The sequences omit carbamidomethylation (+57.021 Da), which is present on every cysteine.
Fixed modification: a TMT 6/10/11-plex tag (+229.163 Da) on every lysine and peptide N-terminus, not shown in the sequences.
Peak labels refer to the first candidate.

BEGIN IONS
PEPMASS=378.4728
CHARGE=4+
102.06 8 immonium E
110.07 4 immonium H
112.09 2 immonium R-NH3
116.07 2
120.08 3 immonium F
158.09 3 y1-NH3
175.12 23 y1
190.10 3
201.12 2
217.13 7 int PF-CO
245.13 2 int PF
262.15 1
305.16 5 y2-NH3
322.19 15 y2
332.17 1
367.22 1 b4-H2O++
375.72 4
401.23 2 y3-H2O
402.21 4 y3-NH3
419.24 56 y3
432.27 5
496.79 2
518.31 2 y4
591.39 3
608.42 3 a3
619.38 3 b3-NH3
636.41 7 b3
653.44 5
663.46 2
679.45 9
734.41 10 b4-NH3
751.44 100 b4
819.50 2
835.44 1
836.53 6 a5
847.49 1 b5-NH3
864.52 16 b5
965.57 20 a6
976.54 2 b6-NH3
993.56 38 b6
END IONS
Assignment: RLHDIEVPFR [firm, 99%]
Modified residues: only the fixed ones | Molecular formula: C66[13C]4H112N19[15N]O17 | Monoisotopic mass: 1509.8619 Da | Precursor error: +0.1 ppm | Intensity explained: 89% | Cleavages seen: 7 of 9 | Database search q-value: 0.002 | Protein: Uncharacterized protein (NEMVEDRAFT_v1g238064, A7RGF1) | Position in protein: 265-274 | Taxon: Nematostella vectensis | Precursor neutral mass: 1509.862 Da | Specificity: one end was not made by the enzyme

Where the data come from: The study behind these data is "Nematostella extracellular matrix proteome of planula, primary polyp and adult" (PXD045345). The origin of the sample is Nematostella vectensis. Recorded for this sample: material: decellularized mesoglea (extracellular matrix). enzyme=trypsin. Instrument used: Q Exactive.